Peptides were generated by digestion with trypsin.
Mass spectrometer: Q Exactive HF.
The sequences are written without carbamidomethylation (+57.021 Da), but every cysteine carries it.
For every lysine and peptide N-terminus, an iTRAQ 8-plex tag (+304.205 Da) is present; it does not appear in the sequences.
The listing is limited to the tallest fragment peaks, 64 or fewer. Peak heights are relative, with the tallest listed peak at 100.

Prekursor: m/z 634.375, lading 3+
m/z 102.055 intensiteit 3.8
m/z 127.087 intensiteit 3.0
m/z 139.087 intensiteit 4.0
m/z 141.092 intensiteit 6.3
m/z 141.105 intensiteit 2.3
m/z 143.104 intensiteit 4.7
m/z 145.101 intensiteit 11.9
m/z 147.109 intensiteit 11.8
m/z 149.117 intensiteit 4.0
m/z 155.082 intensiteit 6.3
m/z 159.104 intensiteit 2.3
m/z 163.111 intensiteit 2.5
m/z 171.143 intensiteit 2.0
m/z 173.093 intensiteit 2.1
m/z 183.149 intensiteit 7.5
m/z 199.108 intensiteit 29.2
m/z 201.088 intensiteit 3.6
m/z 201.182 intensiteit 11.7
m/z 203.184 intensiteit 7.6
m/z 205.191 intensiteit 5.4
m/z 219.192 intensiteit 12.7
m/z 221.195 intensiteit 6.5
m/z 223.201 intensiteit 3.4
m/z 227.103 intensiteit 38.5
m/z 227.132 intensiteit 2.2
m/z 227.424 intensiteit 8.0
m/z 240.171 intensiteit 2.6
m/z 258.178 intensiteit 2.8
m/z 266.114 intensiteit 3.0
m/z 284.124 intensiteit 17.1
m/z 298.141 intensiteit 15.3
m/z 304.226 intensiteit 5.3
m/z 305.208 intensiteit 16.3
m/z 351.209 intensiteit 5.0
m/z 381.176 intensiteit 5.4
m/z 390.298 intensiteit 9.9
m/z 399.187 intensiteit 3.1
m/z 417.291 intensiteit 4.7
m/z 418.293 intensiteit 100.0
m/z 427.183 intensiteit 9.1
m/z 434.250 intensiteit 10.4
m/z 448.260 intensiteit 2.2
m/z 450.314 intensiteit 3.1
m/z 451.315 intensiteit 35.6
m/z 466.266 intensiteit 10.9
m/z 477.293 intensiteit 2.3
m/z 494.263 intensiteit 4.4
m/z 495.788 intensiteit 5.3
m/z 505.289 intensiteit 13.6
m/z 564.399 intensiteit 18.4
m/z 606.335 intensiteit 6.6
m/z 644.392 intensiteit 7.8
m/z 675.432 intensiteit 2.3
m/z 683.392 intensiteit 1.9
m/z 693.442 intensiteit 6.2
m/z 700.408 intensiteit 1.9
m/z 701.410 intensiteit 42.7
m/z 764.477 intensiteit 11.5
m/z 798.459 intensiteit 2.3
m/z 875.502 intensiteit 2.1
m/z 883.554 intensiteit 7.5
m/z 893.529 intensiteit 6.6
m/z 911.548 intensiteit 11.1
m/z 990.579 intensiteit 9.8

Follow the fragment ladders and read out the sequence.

Precursor at m/z 634.375 and 3+, hence neutral mass 1900.103 Da.

From the C-terminus, the y series, with water plus one proton (19.018) as its origin:
y1 451.315: +432.297 = K(+304.21)
y2 564.399: +113.084 = L/I
y3 693.442: +129.043 = E
y4 764.477: +71.035 = A
y5 893.529: +129.052 = E
y6 990.579: +97.050 = P
From the final y ion to the whole peptide (MH+): 910.53 = a gap, left open

Starting from a proton (1.007), the b series reads from the N-terminus:
b1 418.293: +417.286 = L/I with the terminal +304.21
b3 644.392: +226.099 = possibly E + P
b4 701.410: +57.018 = G
b5 798.459: +97.049 = P
b6 911.548: +113.089 = L/I

Combined: L<226.099>GPLPEAELK. These steps give only the mass of each gap. L is written for L/I.

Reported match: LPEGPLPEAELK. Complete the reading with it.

226.099 Da is PE, whose residues add up to 226.095.
The peptide's calculated mass is 1900.113 Da.

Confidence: near certain
Peak labels:
* 451.315 = y1
* 564.399 = y2
* 693.442 = y3
* 764.477 = y4
* 893.529 = y5
* 990.579 = y6
* 495.788 = y6 2+
* 418.293 = b1
* 644.392 = b3
* 701.410 = b4
* 798.459 = b5
* 911.548 = b6
* 675.432 = y3-H2O
* 875.502 = y5-H2O
* 683.392 = b4-H2O
* 390.298 = a1
* 883.554 = a6
* 127.087 = int. GP-CO
* 155.082 = int. GP
* 173.093 = int. EA-CO
* 199.108 = int. PE-CO
* 201.088 = int. EA
* 227.103 = int. PE
* 266.114 = int. PEG-H2O
* 284.124 = int. PEG
* 298.141 = int. PEA
* 381.176 = int. PEGP
* 427.183 = int. PEAE
* 102.055 = imm. E
* 305.208 = intact tag